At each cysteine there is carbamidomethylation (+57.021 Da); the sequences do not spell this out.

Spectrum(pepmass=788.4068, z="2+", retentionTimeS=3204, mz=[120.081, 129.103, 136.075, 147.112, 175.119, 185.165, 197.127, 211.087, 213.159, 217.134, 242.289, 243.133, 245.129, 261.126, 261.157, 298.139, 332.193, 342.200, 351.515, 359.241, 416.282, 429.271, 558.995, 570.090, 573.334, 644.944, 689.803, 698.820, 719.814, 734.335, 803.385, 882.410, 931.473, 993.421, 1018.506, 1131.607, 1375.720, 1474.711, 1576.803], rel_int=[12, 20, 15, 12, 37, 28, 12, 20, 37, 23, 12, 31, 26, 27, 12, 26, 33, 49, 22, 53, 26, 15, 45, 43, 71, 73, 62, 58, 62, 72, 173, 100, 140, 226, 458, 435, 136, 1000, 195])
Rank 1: [Acetyl]-SAPFLSKDDVDALR 99%
Mods: acetylation on the N-terminus
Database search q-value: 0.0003
Taxon: Chlamydomonas reinhardtii
Assignments:
1018.51  y9
1131.61  y10
803.39  y7
931.47  y8
1375.72  y12
573.33  y5
359.24  y3
175.12  y1
298.14  b3
120.08  imm F

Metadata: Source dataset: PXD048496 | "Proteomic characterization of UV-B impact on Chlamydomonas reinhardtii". The origin of the sample is Chlamydomonas reinhardtii. Experimental condition: material: cells, membrane-enriched pellet; treatment: UV-B; time: 16 h; medium: High Salt Medium. Enzyme: trypsin. The mass spectrometer was Q Exactive HF.